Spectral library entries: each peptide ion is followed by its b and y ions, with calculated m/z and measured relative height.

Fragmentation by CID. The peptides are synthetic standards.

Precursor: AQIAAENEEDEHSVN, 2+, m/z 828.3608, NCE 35
313.187 / 6 b(3)
384.224 / 6 b(4)
455.261 / 9 b(5)
456.220 / 9 y(4)
479.691 / 1 y(8)^2
584.304 / 15 b(6)
585.263 / 14 y(5)
636.752 / 1 y(11)^2
669.284 / 7 b(12)^2
672.271 / 1 y(12)^2
698.347 / 15 b(7)
700.290 / 16 y(6)
712.800 / 29 b(13)^2
762.334 / 100 b(14)^2
792.842 / 8 y(14)^2
956.432 / 8 b(9)
958.375 / 14 y(8)
1071.459 / 9 b(10)
1072.418 / 31 y(9)
1200.501 / 6 b(11)
1201.460 / 27 y(10)
1272.497 / 17 y(11)
1337.560 / 4 b(12)
1343.535 / 13 y(12)
1424.592 / 3 b(13)
1523.661 / 2 b(14)

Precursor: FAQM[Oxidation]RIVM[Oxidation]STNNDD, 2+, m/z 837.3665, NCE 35
347.171 / 2 b(3)
363.115 / 5 y(3)
477.158 / 12 y(4)
494.207 / 2 b(4)
505.252 / 2 b(8)^2
548.768 / 1 b(9)^2
578.205 / 9 y(5)
599.291 / 2 b(10)^2
650.308 / 9 b(5)
656.313 / 10 b(11)^2
664.284 / 2 y(11)^2
665.237 / 34 y(6)
713.334 / 25 b(12)^2
728.314 / 12 y(12)^2
763.392 / 36 b(6)
770.848 / 56 b(13)^2
812.273 / 54 y(7)
862.460 / 100 b(7)
911.341 / 18 y(8)
1009.496 / 91 b(8)
1024.425 / 5 y(9)
1096.528 / 25 b(9)
1180.526 / 4 y(10)
1197.575 / 46 b(10)
1311.618 / 18 b(11)
1327.562 / 3 y(11)

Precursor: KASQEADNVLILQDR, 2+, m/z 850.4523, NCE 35
290.146 / 6 y(2)
415.230 / 1 b(4)
418.204 / 22 y(3)
531.289 / 98 y(4)
544.273 / 9 b(5)
615.310 / 7 b(6)
644.373 / 58 y(5)
730.337 / 56 b(7)
750.886 / 2 y(13)^2
757.457 / 74 y(6)
763.396 / 1 b(14)^2
786.405 / 7 y(14)^2
856.525 / 11 y(7)
943.448 / 23 b(9)
970.568 / 100 y(8)
1056.532 / 26 b(10)
1085.595 / 47 y(9)
1156.632 / 68 y(10)
1169.616 / 51 b(11)
1282.700 / 16 b(12)
1285.675 / 33 y(11)
1410.759 / 6 b(13)
1413.733 / 8 y(12)
1500.765 / 23 y(13)
1525.786 / 18 b(14)
1571.802 / 16 y(14)

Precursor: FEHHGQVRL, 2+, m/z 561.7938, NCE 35
258.169 / 3 y(4)^2
276.122 / 1 b(4)^2
277.118 / 2 b(2)
286.679 / 6 y(5)^2
288.203 / 4 y(2)
304.632 / 10 b(5)^2
355.209 / 19 y(6)^2
387.271 / 4 y(3)
414.177 / 26 b(3)
423.738 / 100 y(7)^2
488.260 / 5 y(8)^2
496.246 / 20 b(8)^2
515.330 / 6 y(4)
551.236 / 16 b(4)
572.352 / 51 y(5)
608.258 / 2 b(5)
709.410 / 61 y(6)
736.316 / 2 b(6)
835.385 / 4 b(7)
846.469 / 7 y(7)

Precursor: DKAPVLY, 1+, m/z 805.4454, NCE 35
244.129 / 1 b(2)
295.165 / 14 y(2)
315.166 / 4 b(3)
394.234 / 2 y(3)
491.286 / 95 y(4)
511.287 / 18 b(5)
562.324 / 28 y(5)
624.372 / 100 b(6)
690.419 / 10 y(6)

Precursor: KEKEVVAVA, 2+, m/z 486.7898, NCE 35
189.123 / 6 y(2)
260.160 / 2 y(3)
357.213 / 7 b(6)^2
386.240 / 2 b(3)
392.732 / 19 b(7)^2
442.266 / 100 b(8)^2
614.351 / 7 b(5)
713.419 / 21 b(6)
715.435 / 2 y(7)
784.456 / 30 b(7)
844.477 / 6 y(8)